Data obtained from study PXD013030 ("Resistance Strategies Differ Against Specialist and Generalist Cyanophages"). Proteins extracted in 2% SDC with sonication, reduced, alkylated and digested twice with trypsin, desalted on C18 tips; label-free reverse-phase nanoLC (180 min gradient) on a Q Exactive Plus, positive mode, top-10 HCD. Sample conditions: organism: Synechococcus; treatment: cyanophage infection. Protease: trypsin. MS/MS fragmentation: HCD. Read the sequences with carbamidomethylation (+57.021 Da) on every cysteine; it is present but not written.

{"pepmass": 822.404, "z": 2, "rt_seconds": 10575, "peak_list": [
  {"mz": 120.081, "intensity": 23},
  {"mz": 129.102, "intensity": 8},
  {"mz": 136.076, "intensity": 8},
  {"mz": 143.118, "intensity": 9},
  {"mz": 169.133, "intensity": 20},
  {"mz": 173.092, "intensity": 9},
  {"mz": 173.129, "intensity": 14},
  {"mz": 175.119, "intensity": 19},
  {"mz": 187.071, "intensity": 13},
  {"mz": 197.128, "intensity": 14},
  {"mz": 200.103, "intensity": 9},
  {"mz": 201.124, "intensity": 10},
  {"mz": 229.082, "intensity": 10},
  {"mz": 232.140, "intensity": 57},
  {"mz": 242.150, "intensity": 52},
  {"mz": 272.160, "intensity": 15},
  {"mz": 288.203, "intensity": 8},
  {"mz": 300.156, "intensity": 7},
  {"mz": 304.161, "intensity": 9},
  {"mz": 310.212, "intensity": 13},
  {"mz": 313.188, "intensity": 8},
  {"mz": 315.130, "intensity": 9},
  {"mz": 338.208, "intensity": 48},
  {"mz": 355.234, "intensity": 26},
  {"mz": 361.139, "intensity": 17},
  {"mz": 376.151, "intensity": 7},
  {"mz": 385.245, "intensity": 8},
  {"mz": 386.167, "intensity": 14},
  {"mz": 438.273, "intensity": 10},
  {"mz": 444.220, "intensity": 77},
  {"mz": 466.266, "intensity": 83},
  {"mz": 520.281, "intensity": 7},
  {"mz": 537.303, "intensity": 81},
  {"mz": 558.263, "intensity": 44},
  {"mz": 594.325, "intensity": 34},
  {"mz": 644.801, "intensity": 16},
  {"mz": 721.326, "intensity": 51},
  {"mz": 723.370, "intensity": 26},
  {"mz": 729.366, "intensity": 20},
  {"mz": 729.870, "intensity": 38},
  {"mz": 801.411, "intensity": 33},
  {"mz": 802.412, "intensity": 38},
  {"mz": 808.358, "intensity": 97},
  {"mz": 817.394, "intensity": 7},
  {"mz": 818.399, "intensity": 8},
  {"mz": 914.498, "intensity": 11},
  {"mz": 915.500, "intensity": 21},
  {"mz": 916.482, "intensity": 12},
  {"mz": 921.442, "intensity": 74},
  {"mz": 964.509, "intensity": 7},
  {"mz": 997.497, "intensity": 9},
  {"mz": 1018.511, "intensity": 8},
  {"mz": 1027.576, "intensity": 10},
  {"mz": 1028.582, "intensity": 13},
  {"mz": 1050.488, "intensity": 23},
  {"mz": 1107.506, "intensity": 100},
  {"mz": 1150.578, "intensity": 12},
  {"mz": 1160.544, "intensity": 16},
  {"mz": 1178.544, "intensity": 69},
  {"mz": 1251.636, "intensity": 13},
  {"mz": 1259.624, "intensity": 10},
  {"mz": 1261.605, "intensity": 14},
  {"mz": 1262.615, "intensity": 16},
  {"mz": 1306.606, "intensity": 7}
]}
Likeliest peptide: [Gln->pyro-Glu]-QLLQAGELSYNPDGR
Estimated probability: 99%
Modified residues: cyclisation to pyroglutamate on the N-terminus
Elemental formula: C71H110N20O25
Precursor neutral mass: 1642.793 Da
Order taken from the database: Q1-L3, P12-D13
Peak annotations:
ion	m/z
imm Y	136.076
internal LS-CO	173.129
y(1)	175.119
internal GE	187.071
a(2)	197.128
internal QA	200.103
internal LS	201.124
y(2)	232.140
internal LQ	242.150
internal GEL	300.156
a(3)	310.212
internal LQA	313.188
b(3)	338.208
internal LLQ	355.234
internal QAGE	386.167
a(4)	438.273
y(4)	444.220
b(4)	466.266
b(5)-NH3	520.281
b(5)	537.303
y(5)	558.263
b(6)	594.325
y(12)-H2O^2	644.801
y(6)	721.326
b(7)	723.370
y(7)	808.358
y(8)	921.442
y(9)	1050.488
y(10)	1107.506
y(11)-H2O	1160.544
y(11)	1178.544
y(12)	1306.606